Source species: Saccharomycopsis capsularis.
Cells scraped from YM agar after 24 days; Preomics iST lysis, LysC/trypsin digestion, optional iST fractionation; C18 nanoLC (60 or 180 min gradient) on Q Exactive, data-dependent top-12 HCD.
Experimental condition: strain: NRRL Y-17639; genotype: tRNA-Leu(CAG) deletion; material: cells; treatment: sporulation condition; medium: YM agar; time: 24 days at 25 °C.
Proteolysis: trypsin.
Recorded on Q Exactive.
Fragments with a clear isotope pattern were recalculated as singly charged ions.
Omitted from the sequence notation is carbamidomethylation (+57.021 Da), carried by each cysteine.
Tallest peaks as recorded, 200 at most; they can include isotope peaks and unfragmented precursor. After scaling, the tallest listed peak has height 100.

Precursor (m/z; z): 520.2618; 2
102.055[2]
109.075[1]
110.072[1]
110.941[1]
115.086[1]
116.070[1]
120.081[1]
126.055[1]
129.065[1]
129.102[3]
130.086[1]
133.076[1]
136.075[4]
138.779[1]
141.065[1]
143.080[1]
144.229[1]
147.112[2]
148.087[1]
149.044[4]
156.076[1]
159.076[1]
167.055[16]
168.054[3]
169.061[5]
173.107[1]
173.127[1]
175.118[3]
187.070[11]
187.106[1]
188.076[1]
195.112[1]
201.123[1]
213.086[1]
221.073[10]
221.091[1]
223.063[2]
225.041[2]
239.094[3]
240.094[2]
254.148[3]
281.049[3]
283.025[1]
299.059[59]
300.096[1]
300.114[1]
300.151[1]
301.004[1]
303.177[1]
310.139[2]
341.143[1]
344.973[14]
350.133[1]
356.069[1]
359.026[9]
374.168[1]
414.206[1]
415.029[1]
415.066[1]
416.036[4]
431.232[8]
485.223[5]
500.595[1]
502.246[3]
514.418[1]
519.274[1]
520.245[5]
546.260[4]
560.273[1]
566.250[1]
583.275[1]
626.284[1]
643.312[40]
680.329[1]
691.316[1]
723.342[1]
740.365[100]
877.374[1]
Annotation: 102.055 is a1 | 159.076 is a2 | 169.061 is b2-H2O | 175.118 is y1 | 187.070 is b2 | 188.076 is b2 isotope | 195.112 is internal-PP | 213.086 is internal-PD | 300.151 is b3 | 303.177 is y2 | 310.139 is internal-PPD | 341.143 is internal-PDQ | 414.206 is y3-NH3 | 431.232 is y3 | 546.260 is y4 | 566.250 is internal-PPDQQ | 626.284 is y5-NH3 | 643.312 is y5 | 723.342 is y6-NH3 | 740.365 is y6
Best candidate: EGIPPDQQR - secure, 99%
PTMs: none
Precursor error: -0.4 ppm
Share of listed intensity explained: 51%
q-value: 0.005